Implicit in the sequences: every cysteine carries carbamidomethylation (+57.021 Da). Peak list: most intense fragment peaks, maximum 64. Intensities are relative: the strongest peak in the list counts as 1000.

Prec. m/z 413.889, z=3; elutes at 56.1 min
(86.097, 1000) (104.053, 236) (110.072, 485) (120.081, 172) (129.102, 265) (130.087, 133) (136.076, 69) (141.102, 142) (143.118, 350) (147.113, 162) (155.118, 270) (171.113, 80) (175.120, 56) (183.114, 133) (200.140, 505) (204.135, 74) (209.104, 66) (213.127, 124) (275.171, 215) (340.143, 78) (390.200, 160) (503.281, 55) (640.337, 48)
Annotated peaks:
mz,ion
147.113,y1
204.135,y2
275.171,y3
390.200,y4
503.281,y5
640.337,y6
129.102,y1-H2O
130.087,y1-NH3
200.140,a2
143.118,int(IG-CO)
171.113,int(IG)
209.104,int(AH)
340.143,int(MAH)
86.097,imm L/I
104.053,imm M
110.072,imm H
Peptide call: NIGIMAHIDAGK (99%)
Calculated mass: 1238.6441 Da
Measured neutral mass: 1238.645 Da
Stretches of unproven order: N1-A6

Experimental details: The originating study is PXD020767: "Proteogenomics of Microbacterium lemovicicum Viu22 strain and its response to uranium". The material is from Microbacterium sp. LEw-1055. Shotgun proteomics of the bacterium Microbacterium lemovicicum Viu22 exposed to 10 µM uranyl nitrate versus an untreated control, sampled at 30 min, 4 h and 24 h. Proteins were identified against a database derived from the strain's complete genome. The digest was prepared with trypsin. Recorded on Q Exactive HF.